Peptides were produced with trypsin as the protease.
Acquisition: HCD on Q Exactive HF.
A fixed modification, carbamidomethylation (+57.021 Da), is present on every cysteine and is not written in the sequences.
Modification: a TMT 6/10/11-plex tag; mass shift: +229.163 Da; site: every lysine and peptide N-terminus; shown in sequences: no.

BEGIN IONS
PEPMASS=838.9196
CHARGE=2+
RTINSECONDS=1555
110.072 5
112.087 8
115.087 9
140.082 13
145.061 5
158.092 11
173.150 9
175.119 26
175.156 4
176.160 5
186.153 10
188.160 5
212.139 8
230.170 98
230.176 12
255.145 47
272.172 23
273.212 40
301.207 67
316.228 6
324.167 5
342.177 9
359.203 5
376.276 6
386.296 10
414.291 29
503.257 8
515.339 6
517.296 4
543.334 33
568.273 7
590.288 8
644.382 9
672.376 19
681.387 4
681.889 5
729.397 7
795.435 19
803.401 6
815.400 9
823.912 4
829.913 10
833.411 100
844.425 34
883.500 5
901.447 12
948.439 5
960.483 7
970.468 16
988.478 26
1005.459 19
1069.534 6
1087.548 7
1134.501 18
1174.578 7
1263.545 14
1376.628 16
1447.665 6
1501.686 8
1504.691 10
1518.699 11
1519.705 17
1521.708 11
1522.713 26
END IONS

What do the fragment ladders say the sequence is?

The neutral mass calculated from the precursor m/z 838.9196 and charge 2+ is 1675.825 Da.

y series, reading in from the C-terminus, initial value water plus a proton (19.018):
y1 175.119: +156.101 = R
y2 272.172: +97.053 = P
y3 359.203: +87.031 = S
y5 503.257: +144.054 = possibly G + S
y6 590.288: +87.031 = S
y(n) 833.411: +243.123 = possibly R + S
y(n) 948.439: +115.028 = D
y(n) 1005.459: +57.020 = G
y(n) 1134.501: +129.042 = E
y(n) 1263.545: +129.044 = E
y(n) 1376.628: +113.083 = L/I
MH+ minus the last y ion: 300.20 = A with the terminal +229.16

The b ladder begins at 1.007 (a proton) and is read from the N-terminus:
b1 301.207: +300.200 = A with the terminal +229.16
b2 414.291: +113.084 = L/I
b3 543.334: +129.043 = E
b4 672.376: +129.042 = E
b5 729.397: +57.021 = G
b6 844.425: +115.028 = D
b7 901.447: +57.022 = G
b8 988.478: +87.031 = S
b9 1087.548: +99.070 = V
b10 1174.578: +87.030 = S

Together the steps give ALEEGDGSVS[gap 144.054]SPR, with each open stretch written as its mass. I and L are not distinguished.

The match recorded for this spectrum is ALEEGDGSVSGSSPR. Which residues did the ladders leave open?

- GS: calculated 144.053, observed 144.054
Peptide mass: 1675.822 Da (calculated).

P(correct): 99%
Explained peaks: 833.411 (y9), 230.170 (whole tag), 301.207 (b1), 255.145 (y2-NH3), 273.212 (a1), 844.425 (b6), 543.334 (b3), 414.291 (b2), 175.119 (y1), 988.478 (b8), 272.172 (y2), 672.376 (b4), 1005.459 (y11), 1134.501 (y12), 970.468 (b8-H2O), 1376.628 (y14), 1263.545 (y13), 901.447 (b7), 158.092 (y1-NH3), 829.913 (precursor-H2O(2+)), 386.296 (a2), 815.400 (y9-H2O), 644.382 (a4), 342.177 (y3-NH3), 590.288 (y6), 112.087 (imm. R-NH3), 503.257 (y5), 1174.578 (b10), 729.397 (b5), 960.483 (a8), 1087.548 (b9), 1069.534 (b9-H2O), 515.339 (a3), 359.203 (y3), 948.439 (y10), 145.061 (int. GS)